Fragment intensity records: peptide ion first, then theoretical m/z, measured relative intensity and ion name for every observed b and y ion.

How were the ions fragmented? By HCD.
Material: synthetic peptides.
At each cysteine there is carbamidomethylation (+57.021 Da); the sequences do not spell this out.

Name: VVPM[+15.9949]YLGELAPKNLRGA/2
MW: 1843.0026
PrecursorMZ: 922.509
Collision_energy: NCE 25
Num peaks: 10
199.144 14 b2
755.452 87 y7
823.440 999 y15^2
826.489 43 y8
872.974 29 y16^2
939.573 29 y9
1089.565 29 b10
1125.637 58 y11
1238.722 29 y12
1401.785 14 y13

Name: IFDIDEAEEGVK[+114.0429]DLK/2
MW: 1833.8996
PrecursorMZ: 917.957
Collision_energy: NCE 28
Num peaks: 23
147.113 80 y1
260.197 170 y2
261.160 270 b2
375.224 150 y3
376.187 939 b3
489.271 90 b4
604.298 130 b5
617.362 280 y4
673.825 100 y11^2
716.430 90 y5
730.367 120 y12^2
773.452 509 y6
787.881 210 y13^2
804.377 160 b7
861.415 130 y14^2
902.494 340 y7
933.420 140 b8
1031.537 549 y8
1102.574 639 y9
1346.643 999 y11
1459.728 200 y12
1460.690 100 b12
1574.754 400 y13

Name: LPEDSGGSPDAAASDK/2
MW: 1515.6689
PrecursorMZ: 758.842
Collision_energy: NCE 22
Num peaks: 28
147.113 20 y1
211.144 80 b2
262.140 20 y2
340.187 70 b3
349.172 70 y3
420.209 80 y4
455.214 130 b4
491.246 40 y5
542.246 100 b5
562.283 120 y6
599.267 40 b6
653.773 60 y14^2
656.289 40 b7
702.300 999 y15^2
743.321 90 b8
774.363 220 y8
861.395 50 y9
918.416 70 y10
955.400 90 b10
975.438 170 y11
1026.438 20 b11
1062.470 160 y12
1097.475 20 b12
1168.512 60 b13
1177.497 130 y13
1255.544 10 b14
1306.539 120 y14
1370.571 40 b15

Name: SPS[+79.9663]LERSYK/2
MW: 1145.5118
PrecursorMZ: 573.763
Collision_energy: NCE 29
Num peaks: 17
147.113 390 y1
185.092 639 b2
310.176 100 y2
352.090 70 b3
397.208 100 y3
398.222 180 y6^2
419.179 50 b7^2
481.721 579 y7^2
530.247 200 y8^2
553.309 250 y4
594.217 60 b5
682.352 360 y5
750.318 50 b6
795.436 999 y6
837.350 40 b7
962.434 250 y7
1000.414 120 b8

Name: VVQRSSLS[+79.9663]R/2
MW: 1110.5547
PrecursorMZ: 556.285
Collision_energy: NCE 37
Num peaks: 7
175.119 490 y1
199.144 999 b2
327.203 170 b3
483.304 470 b4
570.336 190 b5
657.368 390 b6
770.452 210 b7

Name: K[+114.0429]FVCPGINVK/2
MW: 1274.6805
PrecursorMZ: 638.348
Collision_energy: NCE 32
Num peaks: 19
147.113 160 y1
246.181 90 y2
360.224 260 y3
390.214 180 b2
402.197 40 b6^2
473.308 40 y4
489.282 330 b3
515.761 20 b8^2
530.330 70 y5
565.295 20 b9^2
627.382 999 y6
649.313 150 b4
787.413 569 y7
803.387 90 b6
886.482 689 y8
916.471 100 b7
1030.514 70 b8
1033.550 280 y9
1129.582 30 b9

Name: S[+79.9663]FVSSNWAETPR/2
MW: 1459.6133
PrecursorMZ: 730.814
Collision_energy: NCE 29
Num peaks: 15
175.119 20 y1
272.172 160 y2
315.074 100 b2
373.219 170 y3
414.142 220 b3
501.174 20 b4
502.262 110 y4
573.299 240 y5
573.781 20 y10^2
759.378 160 y6
873.421 170 y7
888.329 10 b7
960.453 280 y8
1047.485 999 y9
1146.554 110 y10

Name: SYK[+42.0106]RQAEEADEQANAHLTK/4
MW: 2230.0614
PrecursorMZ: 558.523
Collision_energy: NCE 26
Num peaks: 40
147.113 150 y1
248.160 150 y2
251.103 160 b2
342.195 70 y6^2
353.188 90 b5^2
361.245 90 y3
377.714 60 y7^2
388.706 170 b6^2
421.208 100 b3
441.743 90 y8^2
453.227 240 b7^2
485.895 20 y13^3
498.303 120 y4
506.265 120 y9^2
517.749 230 b8^2
553.267 130 b9^2
563.778 300 y10^2
569.341 130 y5
577.309 60 b4
599.297 330 y11^2
604.294 270 y16^3
610.781 220 b10^2
660.996 999 y17^3
663.818 390 y12^2
675.302 130 b11^2
683.383 300 y6
705.368 30 b5
715.350 100 y18^3
728.339 270 y13^2
739.331 60 b12^2
754.421 280 y7
763.858 110 y14^2
774.850 20 b13^2
776.405 140 b6
867.390 30 b15^2
882.479 80 y8
905.448 90 b7
1011.522 20 y9
1034.490 30 b8
1126.549 50 y10